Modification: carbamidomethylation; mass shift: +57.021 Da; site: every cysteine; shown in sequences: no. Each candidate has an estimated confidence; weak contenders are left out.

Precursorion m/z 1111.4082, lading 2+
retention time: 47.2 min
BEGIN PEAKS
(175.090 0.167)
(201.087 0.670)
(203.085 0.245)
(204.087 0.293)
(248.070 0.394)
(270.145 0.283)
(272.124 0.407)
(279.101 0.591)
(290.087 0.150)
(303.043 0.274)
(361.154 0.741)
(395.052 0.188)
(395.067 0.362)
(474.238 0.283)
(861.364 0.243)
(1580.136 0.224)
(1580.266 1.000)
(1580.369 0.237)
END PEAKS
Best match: SCLLEEEEES[Phospho]GEEAAEAME
Confidence: good
Competing matches: none close
Error: +2.5 ppm | Matched intensity: 39% | Bonds covered: 5 of 18 | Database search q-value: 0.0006 | Source protein: Ribonuclease P/MRP protein subunit POP5 (POP5, Q969H6) | Location: 145-163 | Species: Homo sapiens | Residues the ladder does not order: S1-C2, E8-A17, M18-E19
Fragment assignments: y2 (279.101) | b2 (248.070) | b3 (361.154) | b4 (474.238) | b7 (861.364) | internal EAA (272.124)

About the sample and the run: The biological source of the sample is Homo sapiens. HA-RelA U2OS lysates; anti-HA magnetic bead IP, RapiGest elution, trypsin digestion, TiO2 phosphopeptide enrichment; nanoLC C18 80 min gradient on Q Exactive HF, DDA top 10. Conditions of this sample: strain: U2OS; material: cells; genotype: stable HA-RelA expression; treatment: vehicle (DMSO); dose: 0.1% DMSO; time: 120 min; medium: DMEM with 10% FBS; extract: anti-HA RelA immunoprecipitation, TiO2 phosphopeptide enrichment. The protease here was trypsin. The instrument in this experiment was Q Exactive HF; ions were fragmented by HCD.